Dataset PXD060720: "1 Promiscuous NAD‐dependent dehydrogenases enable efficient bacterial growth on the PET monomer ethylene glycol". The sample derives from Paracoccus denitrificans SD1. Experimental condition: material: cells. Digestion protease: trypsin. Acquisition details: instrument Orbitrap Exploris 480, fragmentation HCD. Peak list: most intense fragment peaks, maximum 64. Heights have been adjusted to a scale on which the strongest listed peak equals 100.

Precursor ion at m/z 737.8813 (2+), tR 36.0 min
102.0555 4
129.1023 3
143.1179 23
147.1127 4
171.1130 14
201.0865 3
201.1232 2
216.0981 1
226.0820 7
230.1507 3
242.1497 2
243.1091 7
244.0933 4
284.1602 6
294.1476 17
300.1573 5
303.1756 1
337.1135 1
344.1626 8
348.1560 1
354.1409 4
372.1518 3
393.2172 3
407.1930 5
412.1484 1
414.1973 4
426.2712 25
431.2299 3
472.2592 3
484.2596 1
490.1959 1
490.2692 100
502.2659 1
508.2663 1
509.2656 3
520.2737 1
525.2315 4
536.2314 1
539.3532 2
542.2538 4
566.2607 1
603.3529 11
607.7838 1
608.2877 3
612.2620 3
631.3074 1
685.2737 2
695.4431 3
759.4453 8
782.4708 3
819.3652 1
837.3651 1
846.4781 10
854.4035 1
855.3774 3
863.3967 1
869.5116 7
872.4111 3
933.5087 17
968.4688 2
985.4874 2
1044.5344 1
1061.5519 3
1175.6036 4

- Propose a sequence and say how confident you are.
  GIENQSSGVIPVM[Oxidation]K
Estimated probability: 99%

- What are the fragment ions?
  {"immonium E": 102.0555, "y1-H2O": 129.1023, "a2": 143.1179, "y1": 147.1127, "b2": 171.1130, "int(QS)": 216.0981, "int(EN-H2O)": 226.0820, "y2-CH4SO": 230.1507, "int(NQ)": 243.1091, "int(EN)": 244.0933, "y2": 294.1476, "b3": 300.1573, "int(PVM[Oxidation])": 344.1626, "int(ENQ-H2O)": 354.1409, "int(ENQ)": 372.1518, "y3": 393.2172, "b4": 414.1973, "y4-CH4SO": 426.2712, "y4-H2O": 472.2592, "y4": 490.2692, "b5-NH3": 525.2315, "y5-CH4SO": 539.3532, "b5": 542.2538, "y5": 603.3529, "b6-NH3": 612.2620, "y7-CH4SO": 695.4431, "y7": 759.4453, "y8": 846.4781, "b9-H2O": 854.4035, "b9-NH3": 855.3774, "y9-CH4SO": 869.5116, "b9": 872.4111, "y9": 933.5087, "b10-NH3": 968.4688, "b10": 985.4874, "y10-NH3": 1044.5344, "y10": 1061.5519, "y11": 1175.6036}

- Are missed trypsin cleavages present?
  The peptide contains none.

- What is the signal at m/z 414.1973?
  The identity of the m/z 414.1973 peak is b4: the first 4 residues (GIEN), charge 1+.

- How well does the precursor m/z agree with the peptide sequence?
  Referenced to the computed m/z of 737.8821, the error is -1.1 ppm.

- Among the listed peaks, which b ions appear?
  b2, b3, b4, b5, b9 and b10.